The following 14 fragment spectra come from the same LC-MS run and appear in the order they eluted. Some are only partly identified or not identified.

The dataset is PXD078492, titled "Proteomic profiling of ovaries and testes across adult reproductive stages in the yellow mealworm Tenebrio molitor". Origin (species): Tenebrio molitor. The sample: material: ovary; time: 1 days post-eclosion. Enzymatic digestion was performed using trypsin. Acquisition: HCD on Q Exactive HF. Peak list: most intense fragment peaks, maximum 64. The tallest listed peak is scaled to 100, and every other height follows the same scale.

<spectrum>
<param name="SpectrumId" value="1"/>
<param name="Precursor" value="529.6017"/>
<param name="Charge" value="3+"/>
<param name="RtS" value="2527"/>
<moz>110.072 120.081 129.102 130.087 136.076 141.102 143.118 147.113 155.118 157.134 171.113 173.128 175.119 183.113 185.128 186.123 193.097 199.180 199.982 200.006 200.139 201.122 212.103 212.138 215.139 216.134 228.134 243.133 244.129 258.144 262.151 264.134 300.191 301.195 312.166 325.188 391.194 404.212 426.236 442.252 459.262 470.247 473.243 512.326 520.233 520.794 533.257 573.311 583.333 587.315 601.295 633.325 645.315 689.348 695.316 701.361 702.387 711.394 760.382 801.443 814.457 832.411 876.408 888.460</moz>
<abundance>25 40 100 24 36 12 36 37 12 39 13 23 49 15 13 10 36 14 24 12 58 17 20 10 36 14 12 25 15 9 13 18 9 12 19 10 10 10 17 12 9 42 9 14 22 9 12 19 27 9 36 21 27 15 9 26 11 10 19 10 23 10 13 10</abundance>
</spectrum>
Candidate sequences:
* (cam)-RANALQNELEESR (55%)
Assigned peaks: 175.119 [y1] | 262.151 [y2] | 391.194 [y3] | 520.233 [y4] | 633.325 [y5] | 876.408 [y7] | 470.247 [b4] | 583.333 [b5] | 711.394 [b6] | 404.212 [b7-H2O²⁺] | 442.252 [a4]

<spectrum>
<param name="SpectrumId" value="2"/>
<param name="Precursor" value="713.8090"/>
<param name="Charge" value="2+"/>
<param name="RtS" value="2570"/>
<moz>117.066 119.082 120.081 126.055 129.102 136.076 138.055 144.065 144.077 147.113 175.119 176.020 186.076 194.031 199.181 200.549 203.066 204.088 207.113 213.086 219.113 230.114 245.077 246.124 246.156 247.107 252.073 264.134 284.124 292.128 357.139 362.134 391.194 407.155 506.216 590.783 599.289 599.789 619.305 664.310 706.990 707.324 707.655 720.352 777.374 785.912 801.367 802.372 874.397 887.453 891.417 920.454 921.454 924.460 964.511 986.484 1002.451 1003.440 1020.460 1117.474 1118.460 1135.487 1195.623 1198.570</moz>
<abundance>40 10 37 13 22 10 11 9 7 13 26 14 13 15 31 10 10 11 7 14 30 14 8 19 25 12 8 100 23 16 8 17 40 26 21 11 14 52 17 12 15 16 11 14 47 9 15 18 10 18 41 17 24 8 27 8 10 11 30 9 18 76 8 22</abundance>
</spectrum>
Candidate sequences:
* (cam)-SFDENGTIDSER (50%)
Assigned peaks: 175.119 [y1] | 391.194 [y3] | 506.216 [y4] | 619.305 [y5] | 720.352 [y6] | 777.374 [y7] | 891.417 [y8] | 1020.460 [y9] | 1135.487 [y10] | 292.128 [b2] | 407.155 [b3] | 874.397 [y8-NH3] | 1002.451 [y9-H2O] | 1003.440 [y9-NH3] | 1117.474 [y10-H2O] | 1118.460 [y10-NH3] | 117.066 [a1] | 264.134 [a2] | 203.066 [internal DS] | 245.077 [internal DE] | 120.081 [imm(F)]

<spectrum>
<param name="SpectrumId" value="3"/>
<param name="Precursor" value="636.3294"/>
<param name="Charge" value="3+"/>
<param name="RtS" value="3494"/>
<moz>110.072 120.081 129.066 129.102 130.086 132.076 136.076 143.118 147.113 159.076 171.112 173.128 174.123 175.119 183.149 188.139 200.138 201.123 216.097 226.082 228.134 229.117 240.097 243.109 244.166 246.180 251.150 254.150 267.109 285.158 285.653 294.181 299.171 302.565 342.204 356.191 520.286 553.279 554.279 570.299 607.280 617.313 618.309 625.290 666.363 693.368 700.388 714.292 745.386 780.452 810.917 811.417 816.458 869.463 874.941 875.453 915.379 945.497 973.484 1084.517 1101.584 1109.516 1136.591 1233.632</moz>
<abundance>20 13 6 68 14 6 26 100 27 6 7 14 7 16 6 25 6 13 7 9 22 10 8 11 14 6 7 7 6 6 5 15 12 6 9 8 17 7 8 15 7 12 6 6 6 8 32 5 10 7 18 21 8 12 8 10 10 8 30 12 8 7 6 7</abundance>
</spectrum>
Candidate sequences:
* QQVSQLLDANYDQQKK with an M+1 precursor (60%)
Assigned peaks: 147.113 [y1] | 1109.516 [y9] | 356.191 [b3] | 129.102 [y1-H2O] | 130.086 [y1-NH3] | 240.097 [b2-NH3] | 553.279 [b5-H2O] | 666.363 [b6-H2O] | 136.076 [imm(Y)] | 554.279 [b5-H2O isotope]

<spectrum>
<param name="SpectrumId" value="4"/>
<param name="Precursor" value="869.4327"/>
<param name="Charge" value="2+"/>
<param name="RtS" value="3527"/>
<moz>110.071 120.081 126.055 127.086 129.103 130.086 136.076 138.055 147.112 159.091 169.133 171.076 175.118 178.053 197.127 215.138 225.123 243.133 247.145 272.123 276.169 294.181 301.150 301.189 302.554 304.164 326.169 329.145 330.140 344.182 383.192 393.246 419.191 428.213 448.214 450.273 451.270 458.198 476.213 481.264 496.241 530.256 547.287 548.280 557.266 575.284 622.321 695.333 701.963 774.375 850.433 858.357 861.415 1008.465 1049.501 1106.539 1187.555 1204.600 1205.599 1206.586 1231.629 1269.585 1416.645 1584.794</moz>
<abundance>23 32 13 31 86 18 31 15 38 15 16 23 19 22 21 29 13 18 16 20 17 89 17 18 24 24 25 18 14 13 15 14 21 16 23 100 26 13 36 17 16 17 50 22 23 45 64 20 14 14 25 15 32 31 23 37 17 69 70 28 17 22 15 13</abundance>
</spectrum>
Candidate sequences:
* ELTSTPVFSGNEQAQK with an M+2 precursor (90%)
Assigned peaks: 147.112 [y1] | 774.375 [y7] | 861.415 [y8] | 1008.465 [y9] | 1204.600 [y11] | 243.133 [b2] | 344.182 [b3] | 129.103 [y1-H2O] | 130.086 [y1-NH3] | 1187.555 [y11-NH3] | 225.123 [b2-H2O] | 326.169 [b3-H2O] | 215.138 [a2] | 329.145 [internal EQA] | 120.081 [imm(F)] | 1205.599 [y11 isotope]

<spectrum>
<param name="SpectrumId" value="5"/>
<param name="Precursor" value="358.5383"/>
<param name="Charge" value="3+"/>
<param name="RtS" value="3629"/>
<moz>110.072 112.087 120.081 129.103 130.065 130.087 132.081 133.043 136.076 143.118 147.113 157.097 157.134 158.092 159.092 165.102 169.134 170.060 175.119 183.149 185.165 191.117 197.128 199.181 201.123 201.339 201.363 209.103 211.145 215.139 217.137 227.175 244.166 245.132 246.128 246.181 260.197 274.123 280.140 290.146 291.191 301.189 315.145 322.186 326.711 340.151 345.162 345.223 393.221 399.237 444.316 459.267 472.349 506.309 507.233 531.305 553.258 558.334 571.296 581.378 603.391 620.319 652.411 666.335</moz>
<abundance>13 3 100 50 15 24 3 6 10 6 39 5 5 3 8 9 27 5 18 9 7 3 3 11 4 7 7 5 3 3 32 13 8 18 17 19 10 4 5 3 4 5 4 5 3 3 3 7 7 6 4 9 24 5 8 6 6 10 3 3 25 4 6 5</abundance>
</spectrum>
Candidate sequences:
* FC(cam)LAHAIIK with an M+1 precursor (98%)
Assigned peaks: 147.113 [y1] | 260.197 [y2] | 444.316 [y4] | 581.378 [y5] | 291.191 [y5²⁺] | 652.411 [y6] | 326.711 [y6²⁺] | 315.145 [b5²⁺] | 129.103 [y1-H2O] | 130.087 [y1-NH3] | 280.140 [internal AHA] | 322.186 [internal LAH] | 393.221 [internal LAHA] | 110.072 [imm(H)] | 120.081 [imm(F)] | 133.043 [imm(C(cam))]

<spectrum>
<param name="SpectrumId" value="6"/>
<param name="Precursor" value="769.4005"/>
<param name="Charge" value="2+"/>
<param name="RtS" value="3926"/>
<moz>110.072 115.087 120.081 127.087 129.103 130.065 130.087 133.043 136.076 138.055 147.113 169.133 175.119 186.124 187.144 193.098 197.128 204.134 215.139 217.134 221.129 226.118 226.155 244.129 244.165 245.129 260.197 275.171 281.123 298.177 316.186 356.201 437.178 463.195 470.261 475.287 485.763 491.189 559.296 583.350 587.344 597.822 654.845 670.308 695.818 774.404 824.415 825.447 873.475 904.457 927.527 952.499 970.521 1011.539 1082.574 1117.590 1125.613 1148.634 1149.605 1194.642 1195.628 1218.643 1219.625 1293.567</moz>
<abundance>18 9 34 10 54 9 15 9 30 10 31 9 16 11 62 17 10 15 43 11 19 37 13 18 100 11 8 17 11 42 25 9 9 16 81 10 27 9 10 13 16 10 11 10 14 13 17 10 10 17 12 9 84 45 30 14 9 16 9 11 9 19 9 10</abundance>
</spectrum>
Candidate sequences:
* GNGPQAGEELLPEPK with an M+2 precursor (60%)
* GN(deam)GPQAGEELLPEPK with an M+1 precursor (20%)
Assigned peaks (top candidate): 147.113 [y1] | 244.165 [y2] | 470.261 [y4] | 583.350 [y5] | 1011.539 [y9] | 1082.574 [y10] | 129.103 [y1-H2O] | 130.087 [y1-NH3] | 226.155 [y2-H2O] | 437.178 [b5-NH3]

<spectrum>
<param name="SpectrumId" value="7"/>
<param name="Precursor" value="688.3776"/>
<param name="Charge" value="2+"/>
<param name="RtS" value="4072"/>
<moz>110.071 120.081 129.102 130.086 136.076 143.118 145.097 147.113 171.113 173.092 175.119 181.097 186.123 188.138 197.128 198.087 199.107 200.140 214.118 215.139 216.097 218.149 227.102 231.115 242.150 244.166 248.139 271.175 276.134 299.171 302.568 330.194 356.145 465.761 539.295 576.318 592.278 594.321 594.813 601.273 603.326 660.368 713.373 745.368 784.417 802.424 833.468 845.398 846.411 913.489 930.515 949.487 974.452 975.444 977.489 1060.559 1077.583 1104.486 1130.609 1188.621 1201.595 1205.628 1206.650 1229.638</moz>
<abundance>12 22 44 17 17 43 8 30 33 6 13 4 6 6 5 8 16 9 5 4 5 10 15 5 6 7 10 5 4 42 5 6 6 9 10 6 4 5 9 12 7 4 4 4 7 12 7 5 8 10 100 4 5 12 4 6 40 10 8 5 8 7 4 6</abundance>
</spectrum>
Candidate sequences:
* GLQFPTRPNFAK (99%)
Assigned peaks: 147.113 [y1] | 218.149 [y2] | 576.318 [y5] | 833.468 [y7] | 930.515 [y8] | 465.761 [y8²⁺] | 1077.583 [y9] | 539.295 [y9²⁺] | 603.326 [y10²⁺] | 171.113 [b2] | 299.171 [b3] | 1229.638 [b11] | 129.102 [y1-H2O] | 130.086 [y1-NH3] | 200.140 [y2-H2O] | 913.489 [y8-NH3] | 1060.559 [y9-NH3] | 1188.621 [y10-NH3] | 594.321 [y10-H2O²⁺] | 594.813 [y10-NH3²⁺] | 143.118 [a2] | 271.175 [a3] | 181.097 [internal PT-H2O] | 199.107 [internal PT] | 242.150 [internal LQ] | 248.139 [internal QF-CO] | 276.134 [internal QF] | 713.373 [internal PTRPNF] | 120.081 [imm(F)]

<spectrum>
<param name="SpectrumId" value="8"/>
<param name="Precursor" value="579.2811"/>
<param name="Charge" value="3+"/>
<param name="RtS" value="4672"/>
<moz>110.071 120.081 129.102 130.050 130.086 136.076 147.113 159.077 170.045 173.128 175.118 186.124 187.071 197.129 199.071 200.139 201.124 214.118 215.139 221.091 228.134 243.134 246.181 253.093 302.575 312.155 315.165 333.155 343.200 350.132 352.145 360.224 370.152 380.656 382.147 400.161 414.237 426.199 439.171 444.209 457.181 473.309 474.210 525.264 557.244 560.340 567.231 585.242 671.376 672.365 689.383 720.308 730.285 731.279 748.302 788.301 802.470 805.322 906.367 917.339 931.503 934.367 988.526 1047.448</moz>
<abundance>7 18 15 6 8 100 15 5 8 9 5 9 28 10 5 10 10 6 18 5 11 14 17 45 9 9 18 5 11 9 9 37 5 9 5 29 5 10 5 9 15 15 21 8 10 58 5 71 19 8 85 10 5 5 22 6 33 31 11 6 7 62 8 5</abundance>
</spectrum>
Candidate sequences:
* (cam)-KGQDDM(ox)WITLEQAK (15%)
* KGQDD(cam)M(ox)WITLEQAK (10%)
* KGQD(cam)DM(ox)WITLEQAK (10%)
Assigned peaks (top candidate): 147.113 [y1] | 689.383 [y6] | 802.470 [y7] | 186.124 [b1] | 748.302 [b6] | 934.367 [b7] | 1047.448 [b8] | 129.102 [y1-H2O] | 130.086 [y1-NH3] | 200.139 [y2-H2O] | 201.124 [y2-NH3] | 671.376 [y6-H2O] | 672.365 [y6-NH3] | 730.285 [b6-H2O] | 731.279 [b6-NH3] | 917.339 [b7-NH3]

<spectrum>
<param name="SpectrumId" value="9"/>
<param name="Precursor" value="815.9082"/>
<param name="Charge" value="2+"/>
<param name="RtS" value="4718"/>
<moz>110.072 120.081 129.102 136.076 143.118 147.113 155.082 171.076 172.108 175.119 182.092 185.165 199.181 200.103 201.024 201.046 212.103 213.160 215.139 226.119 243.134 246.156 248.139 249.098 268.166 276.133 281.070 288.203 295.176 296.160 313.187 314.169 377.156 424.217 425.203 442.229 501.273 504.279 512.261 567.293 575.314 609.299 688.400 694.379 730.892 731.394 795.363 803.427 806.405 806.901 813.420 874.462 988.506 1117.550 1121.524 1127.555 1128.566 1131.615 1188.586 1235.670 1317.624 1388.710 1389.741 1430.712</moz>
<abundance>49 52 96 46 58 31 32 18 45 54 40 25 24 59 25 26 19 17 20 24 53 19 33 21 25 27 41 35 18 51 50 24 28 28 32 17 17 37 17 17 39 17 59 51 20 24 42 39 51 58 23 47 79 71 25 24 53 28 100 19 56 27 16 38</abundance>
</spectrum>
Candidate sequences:
* QALEAENADLASELR with an M+1 precursor (99%)
Assigned peaks: 175.119 [y1] | 288.203 [y2] | 504.279 [y4] | 575.314 [y5] | 688.400 [y6] | 803.427 [y7] | 874.462 [y8] | 988.506 [y9] | 1117.550 [y10] | 1188.586 [y11] | 1317.624 [y12] | 1430.712 [y13] | 200.103 [b2] | 313.187 [b3] | 442.229 [b4] | 182.092 [b2-H2O] | 295.176 [b3-H2O] | 296.160 [b3-NH3] | 424.217 [b4-H2O] | 425.203 [b4-NH3] | 172.108 [a2] | 806.405 [precursor-H2O²⁺] | 806.901 [precursor-NH3²⁺] | 215.139 [internal LE-CO] | 243.134 [internal LE] | 314.169 [internal ALE]

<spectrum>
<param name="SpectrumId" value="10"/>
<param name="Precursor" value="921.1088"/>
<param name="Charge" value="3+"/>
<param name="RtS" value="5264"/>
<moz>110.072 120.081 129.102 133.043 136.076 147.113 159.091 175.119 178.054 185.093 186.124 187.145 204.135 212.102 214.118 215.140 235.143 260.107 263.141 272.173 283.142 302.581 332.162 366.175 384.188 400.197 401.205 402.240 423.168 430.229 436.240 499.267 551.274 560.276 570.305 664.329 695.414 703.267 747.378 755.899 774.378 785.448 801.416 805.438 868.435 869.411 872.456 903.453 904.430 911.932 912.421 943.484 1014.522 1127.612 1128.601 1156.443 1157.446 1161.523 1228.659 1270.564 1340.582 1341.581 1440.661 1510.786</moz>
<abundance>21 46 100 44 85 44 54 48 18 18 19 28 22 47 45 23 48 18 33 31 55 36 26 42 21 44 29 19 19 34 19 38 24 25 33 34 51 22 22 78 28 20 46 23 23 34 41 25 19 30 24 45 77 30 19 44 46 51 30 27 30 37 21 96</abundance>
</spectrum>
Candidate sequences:
* VYC(cam)GPNNSC(cam)VVPNATLAAAHLDTSTK with an M+1 precursor (98%)
Assigned peaks: 147.113 [y1] | 436.240 [y4] | 551.274 [y5] | 801.416 [y7] | 401.205 [y7²⁺] | 872.456 [y8] | 943.484 [y9] | 1014.522 [y10] | 1127.612 [y11] | 1228.659 [y12] | 1510.786 [y15] | 755.899 [y15²⁺] | 805.438 [y16²⁺] | 263.141 [b2] | 423.168 [b3] | 129.102 [y1-H2O] | 159.091 [y3-H2O²⁺] | 747.378 [y15-NH3²⁺] | 235.143 [a2] | 214.118 [internal AAA] | 283.142 [internal PNA] | 366.175 [internal HLD] | 384.188 [internal PNAT] | 110.072 [imm(H)] | 133.043 [imm(C(cam))] | 136.076 [imm(Y)]

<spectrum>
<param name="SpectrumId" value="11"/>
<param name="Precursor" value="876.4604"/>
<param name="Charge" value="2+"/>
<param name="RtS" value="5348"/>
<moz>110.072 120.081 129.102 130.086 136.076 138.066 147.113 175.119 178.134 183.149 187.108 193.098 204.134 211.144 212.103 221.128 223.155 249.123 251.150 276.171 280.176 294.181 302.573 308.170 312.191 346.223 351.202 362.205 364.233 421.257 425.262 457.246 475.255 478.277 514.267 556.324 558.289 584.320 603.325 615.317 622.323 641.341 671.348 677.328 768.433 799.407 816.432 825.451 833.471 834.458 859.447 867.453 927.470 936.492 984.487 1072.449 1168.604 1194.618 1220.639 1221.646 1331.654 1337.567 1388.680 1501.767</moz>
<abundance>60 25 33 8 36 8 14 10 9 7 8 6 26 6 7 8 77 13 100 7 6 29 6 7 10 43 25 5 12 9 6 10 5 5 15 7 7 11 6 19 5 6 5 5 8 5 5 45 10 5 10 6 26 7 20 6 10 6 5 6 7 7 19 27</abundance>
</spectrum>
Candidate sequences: unidentified

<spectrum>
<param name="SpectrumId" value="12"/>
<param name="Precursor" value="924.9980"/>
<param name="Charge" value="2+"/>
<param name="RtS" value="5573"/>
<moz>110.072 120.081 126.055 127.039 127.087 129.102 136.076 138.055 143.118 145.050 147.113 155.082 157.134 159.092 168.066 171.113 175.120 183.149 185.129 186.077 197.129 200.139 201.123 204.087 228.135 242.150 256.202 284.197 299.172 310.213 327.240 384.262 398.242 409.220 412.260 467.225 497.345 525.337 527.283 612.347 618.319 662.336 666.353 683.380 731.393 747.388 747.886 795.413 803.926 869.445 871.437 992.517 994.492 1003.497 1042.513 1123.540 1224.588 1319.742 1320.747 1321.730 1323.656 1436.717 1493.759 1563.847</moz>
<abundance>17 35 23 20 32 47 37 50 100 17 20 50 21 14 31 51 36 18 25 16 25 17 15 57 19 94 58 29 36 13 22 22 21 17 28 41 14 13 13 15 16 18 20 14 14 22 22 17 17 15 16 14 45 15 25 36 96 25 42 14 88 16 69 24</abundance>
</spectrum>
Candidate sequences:
* GLAIGIVTEAQEKEFSR with an M+1 precursor (99%)
Assigned peaks: 175.120 [y1] | 409.220 [y3] | 666.353 [y5] | 795.413 [y6] | 994.492 [y8] | 1123.540 [y9] | 1224.588 [y10] | 1323.656 [y11] | 662.336 [y11²⁺] | 1436.717 [y12] | 1493.759 [y13] | 747.388 [y13²⁺] | 803.926 [y14²⁺] | 171.113 [b2] | 242.150 [b3] | 412.260 [b5] | 525.337 [b6] | 143.118 [a2] | 384.262 [a5] | 497.345 [a6] | 157.134 [internal LA-CO] | 185.129 [internal LA] | 201.123 [internal VT] | 284.197 [internal IGI] | 120.081 [imm(F)] | 747.886 [y13²⁺ isotope]

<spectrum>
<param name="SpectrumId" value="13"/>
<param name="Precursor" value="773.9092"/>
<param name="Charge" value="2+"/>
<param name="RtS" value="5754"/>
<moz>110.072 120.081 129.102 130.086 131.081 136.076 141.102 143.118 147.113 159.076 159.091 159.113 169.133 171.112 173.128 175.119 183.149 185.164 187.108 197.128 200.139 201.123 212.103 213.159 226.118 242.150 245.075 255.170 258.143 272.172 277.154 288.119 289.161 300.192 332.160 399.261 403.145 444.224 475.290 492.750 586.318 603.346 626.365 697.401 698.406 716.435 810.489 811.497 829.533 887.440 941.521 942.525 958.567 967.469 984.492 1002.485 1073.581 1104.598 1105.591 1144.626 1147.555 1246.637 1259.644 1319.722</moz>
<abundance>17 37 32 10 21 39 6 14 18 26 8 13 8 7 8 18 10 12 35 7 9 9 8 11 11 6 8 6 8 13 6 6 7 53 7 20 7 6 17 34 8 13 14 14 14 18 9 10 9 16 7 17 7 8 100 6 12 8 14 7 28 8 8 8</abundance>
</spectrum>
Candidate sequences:
* SVLVYPPVC(cam)LEGGR with an M+1 precursor (99%)
Assigned peaks: 175.119 [y1] | 289.161 [y3] | 887.440 [y8] | 444.224 [y8²⁺] | 984.492 [y9] | 492.750 [y9²⁺] | 1147.555 [y10] | 187.108 [b2] | 300.192 [b3] | 399.261 [b4] | 967.469 [y9-NH3] | 159.113 [a2] | 169.133 [internal PV-CO] | 185.164 [internal VL-CO] | 197.128 [internal PV] | 213.159 [internal VL] | 475.290 [internal VLVY] | 136.076 [imm(Y)]

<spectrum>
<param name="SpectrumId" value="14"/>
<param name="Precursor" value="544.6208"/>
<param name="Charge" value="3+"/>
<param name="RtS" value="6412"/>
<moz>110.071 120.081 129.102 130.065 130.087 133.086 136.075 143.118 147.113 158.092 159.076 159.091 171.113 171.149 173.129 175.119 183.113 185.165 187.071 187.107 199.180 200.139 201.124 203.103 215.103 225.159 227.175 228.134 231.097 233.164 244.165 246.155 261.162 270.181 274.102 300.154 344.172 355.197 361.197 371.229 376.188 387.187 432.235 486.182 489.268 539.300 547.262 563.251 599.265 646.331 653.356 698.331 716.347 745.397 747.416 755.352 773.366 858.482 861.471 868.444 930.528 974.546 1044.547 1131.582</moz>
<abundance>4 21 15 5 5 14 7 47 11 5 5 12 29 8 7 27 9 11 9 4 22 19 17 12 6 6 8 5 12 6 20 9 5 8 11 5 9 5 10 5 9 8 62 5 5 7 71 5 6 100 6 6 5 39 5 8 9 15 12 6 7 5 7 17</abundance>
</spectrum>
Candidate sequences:
* GLVTESGELVVDAWR with an M+1 precursor (99%)
Assigned peaks: 175.119 [y1] | 361.197 [y2] | 432.235 [y3] | 547.262 [y4] | 646.331 [y5] | 745.397 [y6] | 858.482 [y7] | 1044.547 [y9] | 1131.582 [y10] | 171.113 [b2] | 270.181 [b3] | 371.229 [b4] | 773.366 [b8] | 158.092 [y1-NH3] | 344.172 [y2-NH3] | 755.352 [b8-H2O] | 868.444 [b9-H2O] | 143.118 [a2] | 159.076 [internal GE-CO] | 173.129 [internal VT-CO] | 183.113 [internal VT-H2O] | 187.071 [internal GE] | 187.107 [internal VD-CO] | 201.124 [internal VT] | 203.103 [internal TE-CO] | 215.103 [internal VD] | 231.097 [internal TE] | 274.102 [internal ESG] | 300.154 [internal GEL] | 387.187 [internal SGEL] | 159.091 [imm(W)]